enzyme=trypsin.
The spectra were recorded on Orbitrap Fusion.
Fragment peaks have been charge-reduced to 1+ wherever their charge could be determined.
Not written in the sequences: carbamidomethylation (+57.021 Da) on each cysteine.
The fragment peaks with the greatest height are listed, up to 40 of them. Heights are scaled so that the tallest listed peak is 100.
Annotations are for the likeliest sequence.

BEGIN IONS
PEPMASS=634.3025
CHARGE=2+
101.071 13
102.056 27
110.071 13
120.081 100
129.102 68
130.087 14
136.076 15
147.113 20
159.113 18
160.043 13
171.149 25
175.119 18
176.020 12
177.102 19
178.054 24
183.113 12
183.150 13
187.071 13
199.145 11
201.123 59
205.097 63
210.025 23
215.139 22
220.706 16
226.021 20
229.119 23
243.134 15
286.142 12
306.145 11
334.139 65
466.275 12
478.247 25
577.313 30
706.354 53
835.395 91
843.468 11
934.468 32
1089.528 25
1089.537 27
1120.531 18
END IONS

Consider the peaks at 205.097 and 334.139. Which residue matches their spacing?
Gap: 129.042 | Match: glutamate (E) | Residue mass: 129.043

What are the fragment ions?
y1 +R 175.12
y4 +AMT 478.25
y5 +V 577.31
y6 +E 706.35
y7 +E 835.40
y8 +V 934.47
y10 +GE 1120.53
b2 +FG 205.10
b3 +E 334.14
a2 177.10
a3 306.15
internal-GE 187.07
internal-EV-CO 201.12
internal-EV 229.12
internal-GEV 286.14
Imm-E 102.06
Imm-F 120.08

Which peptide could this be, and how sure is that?
FGEVEEVAMTR (high, 99%)

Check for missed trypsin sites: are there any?
No, none.

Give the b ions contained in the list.
b2 and b3.

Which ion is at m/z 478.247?
m/z 478.247 is labelled y4, which refers to the last 4 residues (AMTR), charge 1+.